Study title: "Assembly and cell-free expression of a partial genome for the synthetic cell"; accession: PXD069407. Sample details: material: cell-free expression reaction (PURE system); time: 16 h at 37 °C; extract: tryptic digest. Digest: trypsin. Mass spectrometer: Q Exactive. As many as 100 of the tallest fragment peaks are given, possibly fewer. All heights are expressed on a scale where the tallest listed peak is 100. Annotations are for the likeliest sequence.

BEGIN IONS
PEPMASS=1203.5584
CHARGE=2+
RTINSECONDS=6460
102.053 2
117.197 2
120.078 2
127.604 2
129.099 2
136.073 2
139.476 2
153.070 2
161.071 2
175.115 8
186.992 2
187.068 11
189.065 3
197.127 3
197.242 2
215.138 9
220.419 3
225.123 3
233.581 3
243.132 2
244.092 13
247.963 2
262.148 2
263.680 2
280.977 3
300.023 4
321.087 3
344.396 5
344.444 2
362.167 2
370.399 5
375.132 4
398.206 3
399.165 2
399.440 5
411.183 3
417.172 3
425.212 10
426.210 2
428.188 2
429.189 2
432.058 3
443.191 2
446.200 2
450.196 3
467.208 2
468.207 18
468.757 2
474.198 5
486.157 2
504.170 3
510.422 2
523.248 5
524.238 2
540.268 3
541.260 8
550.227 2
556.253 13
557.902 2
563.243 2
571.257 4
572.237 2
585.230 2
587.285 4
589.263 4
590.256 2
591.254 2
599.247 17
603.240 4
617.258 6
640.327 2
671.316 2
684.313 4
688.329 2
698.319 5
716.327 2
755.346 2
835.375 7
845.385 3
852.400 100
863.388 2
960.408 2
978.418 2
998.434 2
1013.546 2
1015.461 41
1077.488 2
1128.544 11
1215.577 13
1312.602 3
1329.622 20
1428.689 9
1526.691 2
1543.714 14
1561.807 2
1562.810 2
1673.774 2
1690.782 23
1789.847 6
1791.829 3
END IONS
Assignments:
ion	m/z
y2 +SR	262.148
y3 +Y	425.212
y4 +M	556.253
y5 +Q	684.313
y6 +A	755.346
y7 +P	852.400
y8 +Y	1015.461
y9 +L	1128.544
y10 +S	1215.577
y11 +N	1329.622
y12 +V	1428.689
y13 +D	1543.714
y14 +F	1690.782
y15 +V	1789.847
b2 +EI	243.132
b6	617.258
b7 +V	716.327
b8 +F	863.388
b9 +D	978.418
b10 +V	1077.488
y7-NH3	835.375
y8-NH3	998.434
y11-NH3	1312.602
y13-NH3	1526.691
b2-H2O	225.123
b4-H2O	411.183
b5-H2O	468.207
b6-H2O	599.247
b7-H2O	698.319
b8-H2O	845.385
b9-H2O	960.408
a1	102.053
a2	215.138
a6	589.263
a7	688.329
int. GEG	244.092
int. VFD	362.167
int. GEGM	375.132
int. PAQMY	591.254
imm. F	120.078
imm. Y	136.073
Suggested sequence: EIGEGMVFDVNSLYPAQMYSR (confidence 0.99)
Modified residues: none | Elemental formula: C106H160N26O34S2 | Theoretical neutral mass: 2405.1032 Da | Precursor mass error: -0.4 ppm | Intensity explained: 70% | Bond coverage: 15 of 20 | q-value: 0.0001 | Observed mass: 2405.102 Da